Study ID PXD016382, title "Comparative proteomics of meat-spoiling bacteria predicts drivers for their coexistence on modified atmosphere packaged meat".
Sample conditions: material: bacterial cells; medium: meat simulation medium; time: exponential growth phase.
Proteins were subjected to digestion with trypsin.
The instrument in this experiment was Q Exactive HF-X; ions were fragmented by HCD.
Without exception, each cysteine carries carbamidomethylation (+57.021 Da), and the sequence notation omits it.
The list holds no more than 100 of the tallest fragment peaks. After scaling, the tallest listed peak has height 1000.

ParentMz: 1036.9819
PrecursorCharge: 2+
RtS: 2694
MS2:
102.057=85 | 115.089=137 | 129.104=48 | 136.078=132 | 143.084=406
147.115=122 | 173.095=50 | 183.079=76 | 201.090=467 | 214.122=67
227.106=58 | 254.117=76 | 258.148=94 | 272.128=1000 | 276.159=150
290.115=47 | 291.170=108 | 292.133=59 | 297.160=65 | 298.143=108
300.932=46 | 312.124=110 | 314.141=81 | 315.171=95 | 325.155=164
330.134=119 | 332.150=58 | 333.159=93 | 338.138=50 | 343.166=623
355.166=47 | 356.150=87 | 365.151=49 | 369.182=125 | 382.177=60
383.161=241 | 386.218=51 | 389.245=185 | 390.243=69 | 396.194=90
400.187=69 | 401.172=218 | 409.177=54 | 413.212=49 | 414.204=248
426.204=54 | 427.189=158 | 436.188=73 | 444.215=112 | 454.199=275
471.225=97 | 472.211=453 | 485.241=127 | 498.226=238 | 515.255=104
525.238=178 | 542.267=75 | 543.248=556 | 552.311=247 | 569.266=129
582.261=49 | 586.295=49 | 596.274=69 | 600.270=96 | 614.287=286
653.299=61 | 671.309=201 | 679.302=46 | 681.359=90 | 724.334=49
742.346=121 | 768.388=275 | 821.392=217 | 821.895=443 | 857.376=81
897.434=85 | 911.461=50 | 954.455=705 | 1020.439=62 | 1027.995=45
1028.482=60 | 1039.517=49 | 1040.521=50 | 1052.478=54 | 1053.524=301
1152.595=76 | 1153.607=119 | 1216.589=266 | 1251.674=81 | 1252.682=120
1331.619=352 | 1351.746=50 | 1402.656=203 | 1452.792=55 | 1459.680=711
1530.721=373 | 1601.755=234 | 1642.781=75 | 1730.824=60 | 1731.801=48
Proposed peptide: AAEAEAAGADYVGESEYLEK - confident, 99%
Chemical formula: C89H133N21O36
Precursor mass error: +13.0 ppm
Intensity explained: 69%
Bond coverage: 18 of 19
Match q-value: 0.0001
Precursor neutral mass: 2071.949 Da
Peaks accounted for: 272.128 -> b3+, 1459.680 -> y13+, 954.455 -> y8+, 343.166 -> b4+, 543.248 -> b6+, 201.090 -> AE internal, 472.211 -> b5+, 143.084 -> b2+, 1530.721 -> y14+, 1331.619 -> y11+, 1053.524 -> y9+, 614.287 -> b7+, 454.199 -> b5-H2O+, 768.388 -> y6+, 1216.589 -> y10+, 552.311 -> y4+, 1601.755 -> y15+, 401.172 -> AEAE internal, 1402.656 -> y12+, 671.309 -> b8+, 389.245 -> y3+, 525.238 -> b6-H2O+, 325.155 -> b4-H2O+, 276.159 -> y2+, 115.089 -> a2+, 136.078 -> imm. Y, 147.115 -> y1+, 742.346 -> b9+, 330.134 -> EAE internal, 444.215 -> a5+, 312.124 -> EAE-H2O internal, 515.255 -> a6+, 315.171 -> a4+, 258.148 -> y2-H2O+, 681.359 -> y5+, 102.057 -> imm. E, 897.434 -> y7+, 857.376 -> b10+, 254.117 -> b3-H2O+, 183.079 -> AE-H2O internal, 596.274 -> b7-H2O+, 1020.439 -> b11+, 653.299 -> b8-H2O+, 173.095 -> AE-CO internal, 586.295 -> a7+, 724.334 -> b9-H2O+, 129.104 -> y1-H2O+